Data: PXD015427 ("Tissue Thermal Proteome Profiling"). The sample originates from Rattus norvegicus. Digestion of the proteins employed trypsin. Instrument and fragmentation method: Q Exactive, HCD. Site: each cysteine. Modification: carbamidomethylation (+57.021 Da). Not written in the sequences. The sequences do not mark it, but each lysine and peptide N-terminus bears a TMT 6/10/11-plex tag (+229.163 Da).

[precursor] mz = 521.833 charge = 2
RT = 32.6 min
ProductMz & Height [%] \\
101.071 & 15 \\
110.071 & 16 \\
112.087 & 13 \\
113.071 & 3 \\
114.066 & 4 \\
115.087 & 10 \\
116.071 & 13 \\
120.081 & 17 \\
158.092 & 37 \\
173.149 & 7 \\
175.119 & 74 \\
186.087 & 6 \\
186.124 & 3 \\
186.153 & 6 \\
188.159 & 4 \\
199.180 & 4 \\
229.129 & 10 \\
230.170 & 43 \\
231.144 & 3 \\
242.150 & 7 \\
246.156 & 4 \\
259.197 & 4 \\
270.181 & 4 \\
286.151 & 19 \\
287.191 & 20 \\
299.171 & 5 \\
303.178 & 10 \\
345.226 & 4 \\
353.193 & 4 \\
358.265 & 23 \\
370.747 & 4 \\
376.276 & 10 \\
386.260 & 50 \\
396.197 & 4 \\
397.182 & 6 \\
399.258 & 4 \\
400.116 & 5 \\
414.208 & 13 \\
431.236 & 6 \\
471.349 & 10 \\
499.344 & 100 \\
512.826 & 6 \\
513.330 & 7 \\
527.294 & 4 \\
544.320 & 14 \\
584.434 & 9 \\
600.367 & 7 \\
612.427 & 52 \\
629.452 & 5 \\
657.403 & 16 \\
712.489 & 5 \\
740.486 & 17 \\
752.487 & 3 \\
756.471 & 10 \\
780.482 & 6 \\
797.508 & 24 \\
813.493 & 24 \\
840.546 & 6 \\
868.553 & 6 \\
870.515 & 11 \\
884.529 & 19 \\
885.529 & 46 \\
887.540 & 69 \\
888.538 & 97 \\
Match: GVIIQGAR - 0.99
Modifications: only the fixed ones | Elemental formula: C43[13C]4H84N13[15N]O12 | Share of listed intensity explained: 61% | Cleavages seen: 7 of 7 | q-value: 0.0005 | Source protein: Neuropilin-2 (Nrp2, O35276) | Protein positions: 500-507 | Taxon: Rattus norvegicus | Measured neutral mass: 1041.651 Da
Assignments:
  175.119 y1
  246.156 y2
  303.178 y3
  431.236 y4
  544.320 y5
  657.403 y6
  756.471 y7
  287.191 b1
  386.260 b2
  499.344 b3
  612.427 b4
  740.486 b5
  797.508 b6
  868.553 b7
  158.092 y1-NH3
  229.129 y2-NH3
  286.151 y3-NH3
  414.208 y4-NH3
  527.294 y5-NH3
  780.482 b6-NH3
  259.197 a1
  358.265 a2
  471.349 a3
  584.434 a4
  712.489 a5
  840.546 a7
  512.826 parent-H2O²⁺
  186.087 QG internal
  242.150 IQ internal
  299.171 IQG internal
  101.071 imm Q
  112.087 imm R-NH3
  230.170 intact tag
  513.330 parent-H2O²⁺+i